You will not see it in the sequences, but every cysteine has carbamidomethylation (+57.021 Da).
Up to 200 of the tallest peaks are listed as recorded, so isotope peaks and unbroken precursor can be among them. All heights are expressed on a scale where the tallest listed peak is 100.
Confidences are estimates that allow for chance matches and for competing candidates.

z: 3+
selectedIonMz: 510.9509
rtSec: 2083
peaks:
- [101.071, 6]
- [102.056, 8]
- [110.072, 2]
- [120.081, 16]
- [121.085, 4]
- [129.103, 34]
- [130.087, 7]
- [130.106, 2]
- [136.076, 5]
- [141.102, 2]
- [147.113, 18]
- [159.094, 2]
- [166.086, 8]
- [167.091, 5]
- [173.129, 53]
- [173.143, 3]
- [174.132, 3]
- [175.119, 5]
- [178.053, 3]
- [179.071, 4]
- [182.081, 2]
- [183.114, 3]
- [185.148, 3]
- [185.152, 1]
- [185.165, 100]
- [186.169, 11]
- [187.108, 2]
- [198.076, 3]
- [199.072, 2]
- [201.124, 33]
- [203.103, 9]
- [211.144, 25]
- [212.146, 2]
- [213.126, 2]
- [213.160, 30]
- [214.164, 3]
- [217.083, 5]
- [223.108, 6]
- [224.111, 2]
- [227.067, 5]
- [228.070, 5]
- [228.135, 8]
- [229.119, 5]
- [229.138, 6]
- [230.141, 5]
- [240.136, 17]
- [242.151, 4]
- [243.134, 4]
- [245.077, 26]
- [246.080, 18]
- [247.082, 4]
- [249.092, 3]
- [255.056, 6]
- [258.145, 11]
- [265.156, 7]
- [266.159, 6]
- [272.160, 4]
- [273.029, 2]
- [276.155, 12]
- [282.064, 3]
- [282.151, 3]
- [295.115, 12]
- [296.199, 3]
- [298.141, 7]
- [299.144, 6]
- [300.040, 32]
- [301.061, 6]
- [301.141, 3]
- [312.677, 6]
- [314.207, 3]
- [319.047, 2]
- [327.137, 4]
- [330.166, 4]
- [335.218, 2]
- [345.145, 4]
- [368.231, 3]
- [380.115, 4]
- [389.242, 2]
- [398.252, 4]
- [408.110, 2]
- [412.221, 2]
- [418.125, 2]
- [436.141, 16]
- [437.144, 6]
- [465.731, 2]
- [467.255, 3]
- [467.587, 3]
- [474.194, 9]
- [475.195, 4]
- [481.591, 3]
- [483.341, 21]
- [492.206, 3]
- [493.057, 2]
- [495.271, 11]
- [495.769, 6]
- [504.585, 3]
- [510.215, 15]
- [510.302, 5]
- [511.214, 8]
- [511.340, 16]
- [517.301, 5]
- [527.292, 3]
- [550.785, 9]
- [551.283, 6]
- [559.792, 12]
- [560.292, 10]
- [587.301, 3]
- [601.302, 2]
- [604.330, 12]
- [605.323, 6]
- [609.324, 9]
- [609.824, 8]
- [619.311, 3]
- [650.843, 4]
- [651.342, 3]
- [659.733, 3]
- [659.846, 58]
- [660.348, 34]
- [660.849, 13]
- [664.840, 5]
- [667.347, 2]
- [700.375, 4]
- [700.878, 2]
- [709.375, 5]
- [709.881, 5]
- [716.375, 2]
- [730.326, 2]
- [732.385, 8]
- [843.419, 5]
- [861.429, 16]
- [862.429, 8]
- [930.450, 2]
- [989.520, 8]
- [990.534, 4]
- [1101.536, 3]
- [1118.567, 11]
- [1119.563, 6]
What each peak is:
  147.113 y1 +K
  276.155 y2 +E
  389.242 y3 +L
  517.301 y5 +GA
  604.330 y6 +S
  732.385 y7 +Q
  861.429 y8 +E
  989.520 y9 +K
  495.271 y9 2+
  1118.567 y10 +E
  559.792 y10 2+
  609.324 y11 2+ +V
  659.846 y12 2+ +T
  709.375 y13 2+ +V
  213.160 b2 +LV
  314.207 b3 +T
  129.103 y1-H2O
  130.087 y1-NH3
  258.145 y2-H2O
  587.301 y6-NH3
  843.419 y8-H2O
  1101.536 y10-NH3
  550.785 y10-H2O 2+
  650.843 y12-H2O 2+
  700.375 y13-H2O 2+
  296.199 b3-H2O
  527.292 b10-H2O 2+
  185.165 a2
  173.129 int. VT-CO
  183.114 int. VT-H2O
  201.124 int. VT
  229.119 int. VE
  242.151 int. GAL
  243.134 int. LE
  330.166 int. TVE
  101.071 immonium Q
  102.056 immonium E
  130.106 y1-H2O M+1
  174.132 int. VT-CO M+1
  186.169 a2 M+1
  214.164 b2 M+1
  495.769 y9 2+ M+1
  551.283 y10-H2O 2+ M+1
  560.292 y10 2+ M+1
  609.824 y11 2+ M+1
  651.342 y12-H2O 2+ M+1
  660.348 y12 2+ M+1
  660.849 y12 2+ M+2
  700.878 y13-H2O 2+ M+1
  709.881 y13 2+ M+1
  862.429 y8 M+1
  1119.563 y10 M+1
Peptide call: LVTVEKEQSGALEK (99%)
Precursor error: +0.5 ppm
Share of listed intensity explained: 56%
Measured neutral mass: 1529.831 Da
Cleavage: one end was not made by the enzyme
Residues the ladder does not order: G10-A11

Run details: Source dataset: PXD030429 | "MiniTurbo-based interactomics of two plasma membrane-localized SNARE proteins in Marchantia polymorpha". Sample: Marchantia polymorpha. The peptides result from digestion with trypsin. Run on Q Exactive, fragmented with HCD.